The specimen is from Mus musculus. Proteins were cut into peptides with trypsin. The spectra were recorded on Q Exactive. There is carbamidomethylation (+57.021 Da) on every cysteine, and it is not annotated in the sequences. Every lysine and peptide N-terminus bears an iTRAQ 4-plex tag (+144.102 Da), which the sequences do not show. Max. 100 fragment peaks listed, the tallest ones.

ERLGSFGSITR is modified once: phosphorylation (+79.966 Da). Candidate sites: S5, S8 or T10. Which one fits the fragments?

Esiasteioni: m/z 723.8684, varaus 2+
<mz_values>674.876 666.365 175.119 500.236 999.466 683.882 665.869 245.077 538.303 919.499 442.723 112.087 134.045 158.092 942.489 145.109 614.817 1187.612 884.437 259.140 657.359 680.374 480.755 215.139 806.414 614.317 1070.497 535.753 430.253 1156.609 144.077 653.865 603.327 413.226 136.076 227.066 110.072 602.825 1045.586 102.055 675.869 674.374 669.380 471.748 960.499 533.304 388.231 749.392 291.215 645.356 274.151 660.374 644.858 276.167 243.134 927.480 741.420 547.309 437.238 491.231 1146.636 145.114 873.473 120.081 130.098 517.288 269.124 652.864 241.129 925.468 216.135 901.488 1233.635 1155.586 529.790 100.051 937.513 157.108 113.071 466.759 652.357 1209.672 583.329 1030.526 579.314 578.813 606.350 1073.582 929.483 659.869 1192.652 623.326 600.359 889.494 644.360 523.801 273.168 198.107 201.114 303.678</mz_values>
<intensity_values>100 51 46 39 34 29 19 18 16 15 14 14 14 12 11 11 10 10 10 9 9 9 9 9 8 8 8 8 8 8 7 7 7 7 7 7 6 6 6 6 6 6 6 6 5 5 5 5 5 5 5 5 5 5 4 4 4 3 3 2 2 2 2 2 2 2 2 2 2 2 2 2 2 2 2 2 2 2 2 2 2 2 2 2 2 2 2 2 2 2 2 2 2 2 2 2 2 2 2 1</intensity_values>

ERLGS[Phospho]FGSITR, modified at S5. With the modification on S5 there is a fit to y5 at 533.304 and y6 at 680.374; with it on S8 there is not. A modification at S5 accounts for y2 at 276.167, y5 at 533.304 and y6 at 680.374, whereas one at T10 does not.

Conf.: very high, 99%
Ion assignments: 102.055 immonium E; 112.087 immonium R-NH3; 120.081 immonium F; 145.109 cleaved tag; 157.108 y1-H2O; 158.092 y1-NH3; 175.119 y1; 215.139 int. IT; 259.140 y2-NH3; 274.151 b1; 276.167 y2; 413.226 b2-NH3; 430.253 b2; 437.238 b7-H3PO4^2; 480.755 b8-H3PO4^2; 500.236 y9-H2O^2; 533.304 y5; 538.303 y10-H3PO4^2; 583.329 b4-NH3; 600.359 b4; 669.380 b5-H3PO4; 674.876 parent-H3PO4^2; 680.374 y6; 749.392 y7-H3PO4; 806.414 y8-H3PO4; 873.473 b7-H3PO4; 919.499 y9-H3PO4; 960.499 b8-H3PO4; 999.466 y9-H2O; 1073.582 b9-H3PO4